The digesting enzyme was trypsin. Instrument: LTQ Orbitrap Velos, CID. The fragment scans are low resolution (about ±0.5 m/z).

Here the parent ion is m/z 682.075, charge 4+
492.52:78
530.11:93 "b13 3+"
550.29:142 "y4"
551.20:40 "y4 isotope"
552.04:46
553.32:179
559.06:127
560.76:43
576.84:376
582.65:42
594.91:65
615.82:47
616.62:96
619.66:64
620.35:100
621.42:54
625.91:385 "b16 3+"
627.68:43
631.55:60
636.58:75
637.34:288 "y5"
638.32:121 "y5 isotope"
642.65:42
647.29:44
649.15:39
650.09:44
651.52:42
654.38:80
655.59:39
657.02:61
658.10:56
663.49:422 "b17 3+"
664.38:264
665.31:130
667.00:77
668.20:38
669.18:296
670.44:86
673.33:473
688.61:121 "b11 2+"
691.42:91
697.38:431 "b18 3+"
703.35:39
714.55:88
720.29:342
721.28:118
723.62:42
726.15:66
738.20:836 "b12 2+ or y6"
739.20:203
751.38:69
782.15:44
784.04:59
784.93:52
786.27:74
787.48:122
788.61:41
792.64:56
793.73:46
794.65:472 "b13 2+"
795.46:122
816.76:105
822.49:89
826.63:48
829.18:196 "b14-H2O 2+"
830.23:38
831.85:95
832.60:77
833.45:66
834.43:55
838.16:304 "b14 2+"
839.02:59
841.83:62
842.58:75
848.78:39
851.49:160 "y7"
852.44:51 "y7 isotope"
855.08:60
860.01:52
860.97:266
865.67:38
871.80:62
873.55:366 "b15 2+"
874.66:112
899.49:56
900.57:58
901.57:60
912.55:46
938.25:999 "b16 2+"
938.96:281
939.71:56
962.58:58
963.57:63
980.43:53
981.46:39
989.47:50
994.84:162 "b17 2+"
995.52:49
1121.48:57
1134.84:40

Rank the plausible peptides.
{"GRDEQYRNELNVLSAELTSC[+71.0371]DNK": "near certain, 99%"}

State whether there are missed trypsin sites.
The sequence shows 2: after R2 and R7.

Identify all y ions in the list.
y4, y5 and y7.